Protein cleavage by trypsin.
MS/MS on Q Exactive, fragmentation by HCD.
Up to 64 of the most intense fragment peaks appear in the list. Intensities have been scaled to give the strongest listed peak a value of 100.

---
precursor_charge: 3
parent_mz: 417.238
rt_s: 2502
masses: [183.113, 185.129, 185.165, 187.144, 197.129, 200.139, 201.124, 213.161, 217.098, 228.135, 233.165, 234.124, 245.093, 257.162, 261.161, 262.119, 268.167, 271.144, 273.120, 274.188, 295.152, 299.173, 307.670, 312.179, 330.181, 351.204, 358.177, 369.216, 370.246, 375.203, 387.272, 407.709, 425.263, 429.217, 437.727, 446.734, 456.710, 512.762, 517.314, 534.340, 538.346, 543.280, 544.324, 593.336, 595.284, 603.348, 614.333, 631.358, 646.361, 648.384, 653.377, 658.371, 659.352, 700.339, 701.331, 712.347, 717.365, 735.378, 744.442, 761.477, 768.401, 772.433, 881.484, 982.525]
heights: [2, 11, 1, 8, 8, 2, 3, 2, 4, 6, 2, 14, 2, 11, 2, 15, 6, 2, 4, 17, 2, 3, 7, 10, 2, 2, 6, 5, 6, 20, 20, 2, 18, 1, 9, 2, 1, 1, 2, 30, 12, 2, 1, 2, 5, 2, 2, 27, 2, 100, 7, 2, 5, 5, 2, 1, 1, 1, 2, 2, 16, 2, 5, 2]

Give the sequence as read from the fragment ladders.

The precursor, m/z 417.238 with charge state 3+, has neutral mass 1248.692 Da.

We read the y series from the C-terminus, starting from water plus a proton (19.018):
y2 312.179: +293.161 = a gap (could be H + R, in either order)
y3 425.263: +113.084 = L/I
y4 538.346: +113.083 = L/I
y5 653.377: +115.031 = D
y6 768.401: +115.024 = D
y7 881.484: +113.083 = L/I
y8 982.525: +101.041 = T
What remains between the final y ion and the whole peptide (MH+)? 267.17 = an unread stretch

Series: b; read from: N-terminus; start: a proton (1.007):
b2 197.129: +196.122 = a gap (could be P + V, in either order)
b3 268.167: +71.038 = A
b4 369.216: +101.049 = T
b? 712.347: +343.131 = an unread stretch

These singly charged ions give only part of the sequence: {196.122}ATLDDLL{293.161}. Any L could be I.

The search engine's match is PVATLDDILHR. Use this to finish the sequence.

PV accounts for the 196.122 gap (calc. 196.121).
HR accounts for the 293.161 gap (calc. 293.160).
The peptide's calculated mass is 1248.683 Da.

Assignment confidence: confident, 98%
Assigned peaks: 312.18: y2, 425.26: y3, 538.35: y4, 653.38: y5, 768.40: y6, 881.48: y7, 982.53: y8, 197.13: b2, 268.17: b3, 369.22: b4, 712.35: b7, 295.15: y2-NH3, 261.16: y4-NH3 2+, 351.20: b4-H2O